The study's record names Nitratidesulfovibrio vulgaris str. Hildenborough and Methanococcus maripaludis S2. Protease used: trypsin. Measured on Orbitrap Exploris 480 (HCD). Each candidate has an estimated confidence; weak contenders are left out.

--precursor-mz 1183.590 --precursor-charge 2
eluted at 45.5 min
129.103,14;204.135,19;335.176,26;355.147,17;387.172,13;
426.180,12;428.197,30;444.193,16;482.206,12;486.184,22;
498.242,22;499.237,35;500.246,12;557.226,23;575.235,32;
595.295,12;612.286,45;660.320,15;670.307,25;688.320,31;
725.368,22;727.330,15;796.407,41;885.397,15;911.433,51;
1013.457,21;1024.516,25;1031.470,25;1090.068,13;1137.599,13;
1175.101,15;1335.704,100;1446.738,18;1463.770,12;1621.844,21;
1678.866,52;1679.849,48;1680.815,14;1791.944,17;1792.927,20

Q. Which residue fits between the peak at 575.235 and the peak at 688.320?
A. Here the gap is 113.085, a match for leucine or isoleucine (L/I) with its residue mass of 113.084.

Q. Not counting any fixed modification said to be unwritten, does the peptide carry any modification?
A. Nope.

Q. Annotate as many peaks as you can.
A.
204.135 y2 +GK
335.176 y3 +M
498.242 y4 +Y
612.286 y5 +N
725.368 y6 +L
796.407 y7 +A
911.433 y8 +D
1024.516 y9 +I
1137.599 y10 +L
1335.704 y12 +PT
1463.770 y13 +Q
1621.844 y15 +GT
1678.866 y16 +G
1791.944 y17 +L
575.235 b6
688.320 b7 +L
1031.470 b11
129.103 y1-H2O
1446.738 y13-NH3
355.147 b4-H2O
486.184 b5-H2O
557.226 b6-H2O
670.307 b7-H2O
727.330 b8-H2O
885.397 b10-H2O
1013.457 b11-H2O
660.320 a7
387.172 PSMA internal

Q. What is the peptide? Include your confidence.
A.
1) MGPSMALGGTQPTLIDALNYMGK 98%

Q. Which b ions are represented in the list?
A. b6, b7 and b11.